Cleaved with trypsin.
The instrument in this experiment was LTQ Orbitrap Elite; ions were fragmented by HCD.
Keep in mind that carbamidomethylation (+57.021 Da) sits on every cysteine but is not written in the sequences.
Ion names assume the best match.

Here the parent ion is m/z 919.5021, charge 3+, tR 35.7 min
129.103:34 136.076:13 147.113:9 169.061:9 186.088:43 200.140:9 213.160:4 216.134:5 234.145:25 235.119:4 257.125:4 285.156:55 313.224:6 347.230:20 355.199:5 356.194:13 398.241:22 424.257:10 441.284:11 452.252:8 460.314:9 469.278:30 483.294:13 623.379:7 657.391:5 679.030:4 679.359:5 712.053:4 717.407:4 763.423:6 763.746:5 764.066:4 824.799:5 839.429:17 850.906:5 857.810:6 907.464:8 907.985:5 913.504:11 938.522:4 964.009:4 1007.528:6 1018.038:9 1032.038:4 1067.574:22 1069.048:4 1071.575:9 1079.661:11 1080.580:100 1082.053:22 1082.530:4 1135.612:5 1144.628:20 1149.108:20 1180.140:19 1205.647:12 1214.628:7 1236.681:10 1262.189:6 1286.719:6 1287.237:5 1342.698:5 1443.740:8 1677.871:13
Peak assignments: 147.113 y(1) +K, 234.145 y(2) +S, 347.230 y(3) +L, 460.314 y(4) +I, 623.379 y(5) +Y, 938.522 y(8) +SEV, 1067.574 y(9) +E, 1214.628 y(10) +F, 1342.698 y(11) +Q, 1443.740 y(12) +T, 839.429 y(14)²⁺ +PH, 1032.038 y(18)²⁺, 1080.580 y(19)²⁺ +P, 1144.628 y(20)²⁺ +K, 1180.140 y(21)²⁺ +A, 1236.681 y(22)²⁺ +L, 857.810 y(23)³⁺ +V, 186.088 b(2) +GQ, 285.156 b(3) +V, 398.241 b(4) +L, 469.278 b(5) +A, 1079.661 b(11), 657.391 b(13)²⁺ +PH, 1018.038 b(19)²⁺, 1149.108 b(21)²⁺ +VY, 1205.647 b(22)²⁺ +I, 1262.189 b(23)²⁺ +L, 129.103 y(1)-H2O, 216.134 y(2)-H2O, 1071.575 y(19)-H2O²⁺, 1135.612 y(20)-H2O²⁺, 169.061 b(2)-NH3, 452.252 b(5)-NH3, 763.423 b(15)-NH3²⁺, 441.284 a(5), 913.504 precursor-H2O³⁺, 200.140 internal-AK, 213.160 internal-VL, 235.119 internal-PH, 313.224 internal-LAK, 355.199 internal-PGSI, 483.294 internal-PGSIK, 136.076 Y immonium
Proposed peptide: GQVLAKPGSIKPHTQFESEVYILSK [almost certain, 99%]
Precursor mass error: -2.3 ppm
Explained intensity: 82%
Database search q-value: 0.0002
Precursor neutral mass: 2755.484 Da
Stretches of unproven order: G1-Q2, G8-K11, P12-H13, S18-E19